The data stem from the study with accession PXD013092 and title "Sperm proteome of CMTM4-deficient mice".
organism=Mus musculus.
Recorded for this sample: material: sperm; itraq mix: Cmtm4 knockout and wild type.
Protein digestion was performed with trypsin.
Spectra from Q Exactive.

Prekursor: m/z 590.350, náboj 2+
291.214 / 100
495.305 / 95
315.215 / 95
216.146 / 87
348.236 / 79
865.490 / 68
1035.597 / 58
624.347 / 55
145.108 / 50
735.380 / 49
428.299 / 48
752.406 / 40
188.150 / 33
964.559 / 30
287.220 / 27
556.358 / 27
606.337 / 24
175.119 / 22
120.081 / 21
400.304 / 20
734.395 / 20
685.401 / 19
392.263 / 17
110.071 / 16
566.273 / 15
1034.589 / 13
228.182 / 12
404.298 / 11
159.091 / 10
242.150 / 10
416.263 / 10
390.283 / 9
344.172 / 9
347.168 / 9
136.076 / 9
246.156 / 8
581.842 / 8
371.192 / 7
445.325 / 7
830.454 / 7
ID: [+144.1021]-AVLQEFGK[+144.1021] (0.99)
PTMs: an iTRAQ 4-plex tag on the N-terminus and an iTRAQ 4-plex tag on K8
Calculated mass: 1178.6903 Da
Matched intensity: 81%
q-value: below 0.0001
Protein match: Dehydrogenase/reductase SDR family member 7 (Dhrs7, Q9CXR1)
Species: Mus musculus
Measured neutral mass: 1178.685 Da
Matched peaks:
291.21 y(1)
348.24 y(2)
495.31 y(3)
624.35 y(4)
752.41 y(5)
865.49 y(6)
964.56 y(7)
216.15 b(1)
315.22 b(2)
428.30 b(3)
556.36 b(4)
685.40 b(5)
606.34 y(4)-H2O
734.40 y(5)-H2O
735.38 y(5)-NH3
188.15 a(1)
287.22 a(2)
400.30 a(3)
581.84 p-NH3^2
242.15 int LQ
371.19 int LQE
120.08 imm. F
145.11 whole tag